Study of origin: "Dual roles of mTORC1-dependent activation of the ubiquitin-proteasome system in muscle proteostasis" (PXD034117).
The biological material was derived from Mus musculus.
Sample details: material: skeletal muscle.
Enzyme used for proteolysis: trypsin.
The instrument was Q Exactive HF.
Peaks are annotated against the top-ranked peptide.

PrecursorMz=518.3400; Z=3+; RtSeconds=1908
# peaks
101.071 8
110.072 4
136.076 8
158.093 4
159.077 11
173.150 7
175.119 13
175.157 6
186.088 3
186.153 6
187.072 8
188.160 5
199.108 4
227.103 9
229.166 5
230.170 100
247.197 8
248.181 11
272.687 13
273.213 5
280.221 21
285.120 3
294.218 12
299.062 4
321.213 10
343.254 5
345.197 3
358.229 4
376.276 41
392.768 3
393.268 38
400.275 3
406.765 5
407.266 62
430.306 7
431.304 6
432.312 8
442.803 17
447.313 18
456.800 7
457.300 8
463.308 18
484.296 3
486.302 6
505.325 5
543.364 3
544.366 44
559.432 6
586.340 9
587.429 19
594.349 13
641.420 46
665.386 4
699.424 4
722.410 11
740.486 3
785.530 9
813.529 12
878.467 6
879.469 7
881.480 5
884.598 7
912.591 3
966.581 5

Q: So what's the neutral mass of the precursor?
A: The value is 1551.998 Da, the product of (m/z − 1.00728) and 3.

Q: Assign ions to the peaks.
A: y_1 = 376.276, y_2 = 447.313, y_3 = 544.366, y_3^2 = 272.687, y_4 = 641.420, y_4^2 = 321.213, y_5 = 740.486, y_7 = 966.581, b_1 = 587.429, b_1^2 = 294.218, b_3 = 813.529, b_3^2 = 407.266, b_4 = 912.591, b_4^2 = 456.800, b_5^2 = 505.325, a_1 = 559.432, a_3 = 785.530, a_4 = 884.598, int. PE-28 = 199.108, int. PE = 227.103, intact tag = 230.170

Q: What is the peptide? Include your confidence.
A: [TMT6plex]-K[TMT6plex]PEVPPAK[TMT6plex] (99%)